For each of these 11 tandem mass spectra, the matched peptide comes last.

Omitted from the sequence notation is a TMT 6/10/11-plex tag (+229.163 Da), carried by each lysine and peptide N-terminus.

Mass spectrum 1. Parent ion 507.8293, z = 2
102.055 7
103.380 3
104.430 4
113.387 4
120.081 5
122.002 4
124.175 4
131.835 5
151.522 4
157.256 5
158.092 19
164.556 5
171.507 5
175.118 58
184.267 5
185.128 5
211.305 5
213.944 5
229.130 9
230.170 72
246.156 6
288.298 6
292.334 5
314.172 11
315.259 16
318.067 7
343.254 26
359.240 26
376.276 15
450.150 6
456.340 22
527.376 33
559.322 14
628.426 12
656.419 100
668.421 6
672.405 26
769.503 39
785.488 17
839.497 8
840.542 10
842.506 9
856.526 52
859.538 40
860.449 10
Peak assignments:
m/z 102.055: imm. E
m/z 158.092: y1-NH3
m/z 175.118: y1
m/z 185.128: int LA
m/z 229.130: y2-NH3
m/z 230.170: cleaved tag
m/z 246.156: y2
m/z 314.172: int LAE
m/z 315.259: a1
m/z 343.254: b1
m/z 359.240: y3
m/z 456.340: b2
m/z 527.376: b3
m/z 559.322: y5
m/z 628.426: a4
m/z 656.419: b4
m/z 672.405: y6
m/z 769.503: b5
m/z 840.542: b6
Assignment: LLAELAR
Reliability: 95%
Precursor neutral mass: 1013.644 Da

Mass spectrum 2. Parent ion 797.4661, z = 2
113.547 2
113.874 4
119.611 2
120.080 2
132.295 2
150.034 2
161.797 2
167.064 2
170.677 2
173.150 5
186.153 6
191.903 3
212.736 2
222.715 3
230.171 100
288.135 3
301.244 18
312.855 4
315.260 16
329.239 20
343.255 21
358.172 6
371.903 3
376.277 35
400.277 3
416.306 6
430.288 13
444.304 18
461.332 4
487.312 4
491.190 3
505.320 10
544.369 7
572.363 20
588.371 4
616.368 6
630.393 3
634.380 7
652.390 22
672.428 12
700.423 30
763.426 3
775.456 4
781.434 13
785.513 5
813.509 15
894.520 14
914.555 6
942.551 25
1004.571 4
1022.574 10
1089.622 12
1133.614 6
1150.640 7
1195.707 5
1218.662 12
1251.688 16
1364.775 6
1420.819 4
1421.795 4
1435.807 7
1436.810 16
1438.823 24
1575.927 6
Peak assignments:
m/z 120.080: imm. F
m/z 230.171: cleaved tag
m/z 315.260: a1
m/z 343.255: b1
m/z 358.172: int TQQ
m/z 376.277: y1
m/z 416.306: a2
m/z 444.304: b2
m/z 487.312: y2-H2O
m/z 505.320: y2
m/z 544.369: a3
m/z 572.363: b3
m/z 634.380: y3-H2O
m/z 652.390: y3
m/z 672.428: a4
m/z 700.423: b4
m/z 763.426: y4-H2O
m/z 781.434: y4
m/z 785.513: a5
m/z 813.509: b5
m/z 894.520: y5
m/z 914.555: a6
m/z 942.551: b6
m/z 1004.571: y6-H2O
m/z 1022.574: y6
m/z 1089.622: b7
m/z 1133.614: y7-NH3
m/z 1150.640: y7
m/z 1218.662: b8
m/z 1251.688: y8
Assignment: LTQQLEFEK
Reliability: 99%
Precursor neutral mass: 1592.918 Da

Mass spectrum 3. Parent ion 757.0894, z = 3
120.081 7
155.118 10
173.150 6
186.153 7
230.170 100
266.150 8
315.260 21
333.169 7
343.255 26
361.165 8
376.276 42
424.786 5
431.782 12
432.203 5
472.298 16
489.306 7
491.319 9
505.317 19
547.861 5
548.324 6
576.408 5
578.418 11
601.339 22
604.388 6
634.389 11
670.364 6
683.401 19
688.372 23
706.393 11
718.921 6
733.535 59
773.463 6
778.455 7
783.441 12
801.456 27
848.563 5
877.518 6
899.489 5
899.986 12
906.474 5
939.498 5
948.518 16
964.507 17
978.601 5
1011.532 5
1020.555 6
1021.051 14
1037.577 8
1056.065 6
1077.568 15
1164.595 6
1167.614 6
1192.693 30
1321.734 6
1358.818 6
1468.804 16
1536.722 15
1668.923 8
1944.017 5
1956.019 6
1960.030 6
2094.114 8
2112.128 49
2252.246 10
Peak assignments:
m/z 120.081: imm. F
m/z 230.170: cleaved tag
m/z 315.260: a1
m/z 343.255: b1
m/z 376.276: y1
m/z 424.786: y3 2+
m/z 472.298: b2
m/z 489.306: y4 2+
m/z 601.339: b3
m/z 670.364: b4-H2O
m/z 688.372: b4
m/z 733.535: y2
m/z 773.463: a5
m/z 783.441: b5-H2O
m/z 801.456: b5
m/z 848.563: y3
m/z 899.489: y11 2+
m/z 948.518: b6
m/z 1077.568: b7
m/z 1164.595: b8
m/z 1192.693: y6
m/z 1321.734: y7
m/z 1468.804: y8
m/z 1536.722: b11
m/z 1668.923: y10
Assignment: IEESLFESQEDKK
Reliability: 99%
Precursor neutral mass: 2268.246 Da

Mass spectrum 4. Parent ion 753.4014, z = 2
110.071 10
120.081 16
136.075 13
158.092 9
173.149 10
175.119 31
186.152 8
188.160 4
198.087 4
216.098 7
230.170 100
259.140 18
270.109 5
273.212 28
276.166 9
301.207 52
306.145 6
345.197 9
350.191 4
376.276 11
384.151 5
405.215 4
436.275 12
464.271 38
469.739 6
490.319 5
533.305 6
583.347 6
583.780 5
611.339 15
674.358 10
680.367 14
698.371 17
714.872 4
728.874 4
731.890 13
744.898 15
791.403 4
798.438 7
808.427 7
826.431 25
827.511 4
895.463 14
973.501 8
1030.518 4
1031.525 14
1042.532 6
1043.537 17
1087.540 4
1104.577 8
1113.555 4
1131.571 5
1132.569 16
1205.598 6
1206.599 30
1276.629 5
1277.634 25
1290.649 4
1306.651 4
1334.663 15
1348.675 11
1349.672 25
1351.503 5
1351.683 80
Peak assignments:
m/z 120.081: imm. F
m/z 136.075: imm. Y
m/z 158.092: y1-NH3
m/z 175.119: y1
m/z 198.087: int SQ-H2O
m/z 216.098: int SQ
m/z 230.170: cleaved tag
m/z 259.140: y2-NH3
m/z 273.212: a1
m/z 276.166: y2
m/z 301.207: b1
m/z 306.145: int FGT
m/z 405.215: int FGTV
m/z 436.275: a2
m/z 464.271: b2
m/z 533.305: y5
m/z 583.347: a3
m/z 611.339: b3
m/z 680.367: y6
m/z 698.371: b4
m/z 791.403: y7-NH3
m/z 798.438: a5
m/z 808.427: y7
m/z 826.431: b5
m/z 895.463: y8
m/z 973.501: b6
m/z 1030.518: b7
m/z 1042.532: y9
m/z 1113.555: b8-H2O
m/z 1131.571: b8
m/z 1205.598: y10
Assignment: AYFSQFGTVTR
Reliability: 99%
Precursor neutral mass: 1504.788 Da

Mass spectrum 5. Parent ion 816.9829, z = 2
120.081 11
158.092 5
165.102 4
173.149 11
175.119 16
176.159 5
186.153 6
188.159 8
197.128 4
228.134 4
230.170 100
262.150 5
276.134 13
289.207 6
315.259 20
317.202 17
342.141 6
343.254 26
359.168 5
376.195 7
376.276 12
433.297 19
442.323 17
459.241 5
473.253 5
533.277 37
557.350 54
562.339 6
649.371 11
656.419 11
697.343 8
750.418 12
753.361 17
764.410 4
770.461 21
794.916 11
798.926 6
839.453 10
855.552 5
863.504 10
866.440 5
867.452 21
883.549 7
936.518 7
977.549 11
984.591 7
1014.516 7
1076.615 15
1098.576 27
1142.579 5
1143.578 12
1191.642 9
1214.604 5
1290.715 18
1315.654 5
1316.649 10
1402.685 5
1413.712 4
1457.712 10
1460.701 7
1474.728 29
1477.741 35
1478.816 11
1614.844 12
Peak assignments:
m/z 230.170: cleaved tag
m/z 315.259: a1
m/z 343.254: b1
m/z 376.276: y1
m/z 433.297: y2
m/z 442.323: b2
m/z 557.350: b3
m/z 562.339: y3
m/z 649.371: y4
m/z 656.419: b4
m/z 750.418: y5
m/z 770.461: b5
m/z 855.552: a6
m/z 863.504: y6
m/z 883.549: b6
m/z 977.549: y7
m/z 984.591: b7
m/z 1076.615: y8
m/z 1191.642: y9
m/z 1290.715: y10
Assignment: IVDVNLTSEGK
Reliability: 99%
Precursor neutral mass: 1631.951 Da

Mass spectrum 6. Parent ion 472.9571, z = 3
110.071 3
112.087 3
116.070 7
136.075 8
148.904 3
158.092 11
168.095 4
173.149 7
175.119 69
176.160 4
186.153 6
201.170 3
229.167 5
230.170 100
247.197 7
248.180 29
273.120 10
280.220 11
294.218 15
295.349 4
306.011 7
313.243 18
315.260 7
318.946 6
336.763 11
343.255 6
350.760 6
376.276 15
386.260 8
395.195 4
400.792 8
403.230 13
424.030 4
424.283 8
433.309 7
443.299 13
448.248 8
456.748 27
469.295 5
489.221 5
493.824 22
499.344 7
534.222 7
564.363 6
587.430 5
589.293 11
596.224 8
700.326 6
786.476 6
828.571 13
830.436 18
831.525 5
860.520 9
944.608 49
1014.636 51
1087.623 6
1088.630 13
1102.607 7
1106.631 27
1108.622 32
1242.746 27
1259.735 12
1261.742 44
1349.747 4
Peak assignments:
m/z 112.087: imm. R-NH3
m/z 158.092: y1-NH3
m/z 175.119: y1
m/z 230.170: cleaved tag
m/z 273.120: y2-NH3
m/z 294.218: b1 2+
m/z 350.760: b2 2+
m/z 403.230: y3
m/z 443.299: b4 2+
m/z 564.363: b6 2+
m/z 587.430: b1
m/z 589.293: y5
m/z 700.326: y6-NH3
m/z 828.571: b3
m/z 830.436: y7
m/z 1014.636: b5
m/z 1242.746: b7
Assignment: KLQGEIDR
Reliability: 99%
Precursor neutral mass: 1415.849 Da

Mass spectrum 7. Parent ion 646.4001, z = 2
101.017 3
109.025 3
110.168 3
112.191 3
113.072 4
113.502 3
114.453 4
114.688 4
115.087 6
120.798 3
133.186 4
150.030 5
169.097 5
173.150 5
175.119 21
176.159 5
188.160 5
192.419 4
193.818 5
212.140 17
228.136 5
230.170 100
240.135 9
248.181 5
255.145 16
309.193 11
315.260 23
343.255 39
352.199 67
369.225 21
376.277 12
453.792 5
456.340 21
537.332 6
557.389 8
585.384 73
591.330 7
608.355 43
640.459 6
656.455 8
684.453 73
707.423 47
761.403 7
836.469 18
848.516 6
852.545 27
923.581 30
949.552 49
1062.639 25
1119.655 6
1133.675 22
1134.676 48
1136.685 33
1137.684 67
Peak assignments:
m/z 169.097: int PA
m/z 175.119: y1
m/z 230.170: cleaved tag
m/z 240.135: int PAA
m/z 255.145: y2-NH3
m/z 315.260: a1
m/z 343.255: b1
m/z 352.199: y3-NH3
m/z 369.225: y3
m/z 456.340: b2
m/z 557.389: a3
m/z 585.384: b3
m/z 591.330: y6-NH3
m/z 608.355: y6
m/z 656.455: a4
m/z 684.453: b4
m/z 707.423: y7
m/z 836.469: y8
m/z 852.545: b6
m/z 923.581: b7
m/z 949.552: y9
Assignment: LLEVPAAPPR
Reliability: 99%
Precursor neutral mass: 1290.786 Da

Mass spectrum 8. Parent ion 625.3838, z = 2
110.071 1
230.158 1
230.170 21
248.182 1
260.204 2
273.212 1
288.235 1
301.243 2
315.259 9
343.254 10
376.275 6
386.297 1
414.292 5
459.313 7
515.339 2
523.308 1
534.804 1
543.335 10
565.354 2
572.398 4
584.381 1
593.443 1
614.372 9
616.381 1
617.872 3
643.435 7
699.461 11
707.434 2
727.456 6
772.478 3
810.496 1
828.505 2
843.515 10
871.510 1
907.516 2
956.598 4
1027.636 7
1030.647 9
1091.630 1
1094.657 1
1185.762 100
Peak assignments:
m/z 230.170: cleaved tag
m/z 315.259: a1
m/z 343.254: b1
m/z 376.275: y1
m/z 386.297: a2
m/z 414.292: b2
m/z 459.313: y2-CH4SO
m/z 515.339: a3
m/z 523.308: y2
m/z 543.335: b3
m/z 572.398: y3-CH4SO
m/z 614.372: b4
m/z 616.381: parent-H2O 2+
m/z 643.435: y4-CH4SO
m/z 699.461: a5
m/z 707.434: y4
m/z 727.456: b5
m/z 772.478: y5-CH4SO
m/z 810.496: b6-CH4SO
m/z 843.515: y6-CH4SO
m/z 907.516: y6
Assignment: IAEAIM(+15.99)K
Reliability: 99%
Precursor neutral mass: 1248.753 Da

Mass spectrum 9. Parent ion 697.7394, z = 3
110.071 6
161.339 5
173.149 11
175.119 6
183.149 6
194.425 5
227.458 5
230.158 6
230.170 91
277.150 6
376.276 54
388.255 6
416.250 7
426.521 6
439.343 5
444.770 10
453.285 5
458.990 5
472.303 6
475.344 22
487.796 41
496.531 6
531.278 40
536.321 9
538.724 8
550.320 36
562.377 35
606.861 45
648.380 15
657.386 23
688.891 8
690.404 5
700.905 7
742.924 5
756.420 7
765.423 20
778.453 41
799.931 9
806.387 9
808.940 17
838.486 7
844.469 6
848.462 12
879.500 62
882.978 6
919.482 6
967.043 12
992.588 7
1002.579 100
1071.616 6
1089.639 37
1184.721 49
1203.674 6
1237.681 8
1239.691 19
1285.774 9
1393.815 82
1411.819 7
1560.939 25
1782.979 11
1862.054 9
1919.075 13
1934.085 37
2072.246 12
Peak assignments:
m/z 230.170: cleaved tag
m/z 376.276: y1
m/z 388.255: a1
m/z 416.250: b1
m/z 444.770: b3 2+
m/z 475.344: y2
m/z 487.796: y7-H2O 2+
m/z 531.278: b2
m/z 536.321: y8-H2O 2+
m/z 550.320: b5 2+
m/z 562.377: y3
m/z 606.861: b6 2+
m/z 648.380: b7-H2O 2+
m/z 657.386: b7 2+
m/z 700.905: b8 2+
m/z 756.420: b9-H2O 2+
m/z 765.423: b9 2+
m/z 778.453: y5
m/z 799.931: b10-H2O 2+
m/z 808.940: b10 2+
m/z 838.486: y11 2+
m/z 879.500: y6
m/z 992.588: y7
m/z 1002.579: b4
m/z 1089.639: y8
m/z 1203.674: y9
m/z 1560.939: y10
Assignment: WDKNPLTSESVK
Reliability: 99%
Precursor neutral mass: 2090.196 Da

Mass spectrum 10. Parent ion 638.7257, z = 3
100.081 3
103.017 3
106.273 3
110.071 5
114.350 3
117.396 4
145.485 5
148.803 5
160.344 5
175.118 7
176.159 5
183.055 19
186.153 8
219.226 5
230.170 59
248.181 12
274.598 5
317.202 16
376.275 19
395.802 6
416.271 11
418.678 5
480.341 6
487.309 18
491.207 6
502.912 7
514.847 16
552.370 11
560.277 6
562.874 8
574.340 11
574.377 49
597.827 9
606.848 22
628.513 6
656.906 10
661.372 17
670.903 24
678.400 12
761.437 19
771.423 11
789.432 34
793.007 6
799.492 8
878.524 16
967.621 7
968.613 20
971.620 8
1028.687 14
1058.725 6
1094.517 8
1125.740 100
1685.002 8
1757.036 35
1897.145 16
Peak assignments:
m/z 230.170: cleaved tag
m/z 317.202: b1
m/z 376.275: y1
m/z 416.271: b2
m/z 487.309: b3
m/z 514.847: y5 2+
m/z 552.370: int PPK
m/z 574.340: b4
m/z 574.377: y3
m/z 661.372: b5
m/z 670.903: b9 2+
m/z 761.437: b11-NH3 2+
m/z 771.423: b6-H2O
m/z 789.432: b6
m/z 799.492: y11 2+
m/z 1028.687: y5
m/z 1125.740: y6
Assignment: SVASSQPPKPTK
Reliability: 99%
Precursor neutral mass: 1913.155 Da

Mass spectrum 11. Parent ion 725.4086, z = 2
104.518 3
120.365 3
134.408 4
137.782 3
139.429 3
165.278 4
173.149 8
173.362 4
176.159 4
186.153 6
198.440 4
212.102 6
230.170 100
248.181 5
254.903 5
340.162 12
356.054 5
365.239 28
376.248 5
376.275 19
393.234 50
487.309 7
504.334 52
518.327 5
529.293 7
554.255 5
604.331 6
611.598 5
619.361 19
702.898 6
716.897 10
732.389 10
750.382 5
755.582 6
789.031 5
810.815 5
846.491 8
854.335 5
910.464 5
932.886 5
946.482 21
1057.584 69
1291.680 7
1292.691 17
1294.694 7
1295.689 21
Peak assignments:
m/z 212.102: int PN
m/z 230.170: cleaved tag
m/z 340.162: int PNQ
m/z 365.239: a1
m/z 376.275: y1
m/z 393.234: b1
m/z 487.309: y2-NH3
m/z 504.334: y2
m/z 529.293: y7 2+
m/z 554.255: int PNQVD
m/z 604.331: b3
m/z 619.361: y3
m/z 716.897: parent-NH3 2+
m/z 732.389: b4
m/z 846.491: y5
m/z 946.482: b6
m/z 1057.584: y7
Assignment: YPNQVDQK
Reliability: 99%
Precursor neutral mass: 1448.803 Da

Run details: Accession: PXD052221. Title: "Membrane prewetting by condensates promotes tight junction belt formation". Sample species: Canis lupus familiaris. APEX2 biotin-phenol labelling, SP3 digestion with trypsin, TMT10plex labelling, high-pH fractionation into 6 fractions, nanoLC on Orbitrap Fusion Lumos, data-dependent acquisition. The proteins were cleaved with trypsin. The spectra were recorded on Orbitrap Fusion Lumos.